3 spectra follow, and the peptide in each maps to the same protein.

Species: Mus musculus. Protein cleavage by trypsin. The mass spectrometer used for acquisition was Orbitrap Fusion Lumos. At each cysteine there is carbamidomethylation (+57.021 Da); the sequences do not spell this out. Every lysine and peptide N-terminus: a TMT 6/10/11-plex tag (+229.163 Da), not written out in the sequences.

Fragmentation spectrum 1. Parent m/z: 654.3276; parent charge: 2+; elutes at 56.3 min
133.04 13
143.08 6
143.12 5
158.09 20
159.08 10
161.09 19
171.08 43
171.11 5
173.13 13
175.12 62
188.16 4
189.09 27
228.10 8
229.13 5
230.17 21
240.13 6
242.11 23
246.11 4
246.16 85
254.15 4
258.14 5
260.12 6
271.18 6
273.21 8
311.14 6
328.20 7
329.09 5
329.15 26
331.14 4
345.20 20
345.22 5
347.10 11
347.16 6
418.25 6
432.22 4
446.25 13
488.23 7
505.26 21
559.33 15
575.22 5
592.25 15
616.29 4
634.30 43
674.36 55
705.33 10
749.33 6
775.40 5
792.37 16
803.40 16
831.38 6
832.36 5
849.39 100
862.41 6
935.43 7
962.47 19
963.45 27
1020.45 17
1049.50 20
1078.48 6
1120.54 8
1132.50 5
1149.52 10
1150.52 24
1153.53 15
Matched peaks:
y1	175.12
b4	674.36
y5	634.30
y8	963.45
y4	505.26
whole tag	230.17
b1	345.20
y1-NH3	158.09
b7	1020.45
b5	803.40
b3	559.33
b2	446.25
immonium C(cam)	133.04
internal ECG	347.10
y4-NH3	488.23
y3-NH3	328.20
a2	418.25
y2-NH3	271.18
y6	749.33
y7	862.41
y3	345.22
internal ECG-H2O	329.09
a5	775.40
internal CGL	331.14
y5-H2O	616.29
What it could be:
* DTLDECGLR	0.99

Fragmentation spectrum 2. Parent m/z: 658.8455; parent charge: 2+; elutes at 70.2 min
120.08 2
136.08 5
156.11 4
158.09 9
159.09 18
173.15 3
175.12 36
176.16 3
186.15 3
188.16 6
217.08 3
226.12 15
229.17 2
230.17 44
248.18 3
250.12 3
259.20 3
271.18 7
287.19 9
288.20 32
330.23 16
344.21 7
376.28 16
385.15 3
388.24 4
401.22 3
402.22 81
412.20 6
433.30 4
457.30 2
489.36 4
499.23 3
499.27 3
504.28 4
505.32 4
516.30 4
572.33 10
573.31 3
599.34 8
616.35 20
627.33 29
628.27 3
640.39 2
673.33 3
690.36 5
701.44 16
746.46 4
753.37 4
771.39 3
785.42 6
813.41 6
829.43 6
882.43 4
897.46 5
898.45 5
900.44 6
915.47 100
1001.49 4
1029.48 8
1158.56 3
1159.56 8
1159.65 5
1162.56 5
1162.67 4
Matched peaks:
y7	915.47
b2	402.22
whole tag	230.17
y1	175.12
y2	288.20
b4	627.33
immonium W	159.09
internal PQ	226.12
b1	287.19
y1-NH3	158.09
b7	1029.48
a4	599.34
y2-NH3	271.18
internal PQW	412.20
a5	785.42
b6	900.44
b5	813.41
y7-H2O	897.46
y7-NH3	898.45
y5	690.36
a7	1001.49
y4	504.28
b6-H2O	882.43
b3	499.27
internal SE	217.08
internal PQWSE	628.27
y5-NH3	673.33
a1	259.20
internal PQWS	499.23
What it could be:
* GDPQWSELR	0.99

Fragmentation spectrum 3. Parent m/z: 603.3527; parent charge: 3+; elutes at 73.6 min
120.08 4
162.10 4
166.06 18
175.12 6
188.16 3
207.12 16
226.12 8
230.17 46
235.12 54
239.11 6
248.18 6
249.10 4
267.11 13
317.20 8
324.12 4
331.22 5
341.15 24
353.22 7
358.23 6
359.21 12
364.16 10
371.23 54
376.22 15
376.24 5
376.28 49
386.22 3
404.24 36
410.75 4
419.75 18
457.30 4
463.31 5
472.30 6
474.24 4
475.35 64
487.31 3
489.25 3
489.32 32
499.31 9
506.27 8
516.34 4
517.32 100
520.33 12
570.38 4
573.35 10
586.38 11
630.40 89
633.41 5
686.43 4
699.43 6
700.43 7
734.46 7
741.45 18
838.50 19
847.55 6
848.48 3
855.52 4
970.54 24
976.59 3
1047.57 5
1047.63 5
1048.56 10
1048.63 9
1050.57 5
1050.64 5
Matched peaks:
b3	517.32
b4	630.40
y2	475.35
internal PH	235.12
y4++	371.23
y1	376.28
whole tag	230.17
b2	404.24
a3	489.32
b7	970.54
internal PQD	341.15
y5	838.50
y5++	419.75
y4	741.45
internal PH-CO	207.12
internal HE	267.11
y3-H2O	586.38
internal PHE	364.16
b3-H2O	499.31
b1	317.20
internal PQ	226.12
internal HE-CO	239.11
b8-NH3	1050.57
a2	376.24
b6	855.52
y5-H2O++	410.75
internal HE-H2O	249.10
b2-H2O	386.22
What it could be:
* SSIIPQDPHEVK	0.99
Likely interfering peptide: ELTIGSK/2 at m/z 603.38, with y2 463.31, b2 472.30, y3 520.33, b3 573.35, y4 633.41, b4 686.43, y5 734.46, y6 847.55

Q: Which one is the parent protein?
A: DmX-like protein 2 (Dmxl2, Q8BPN8).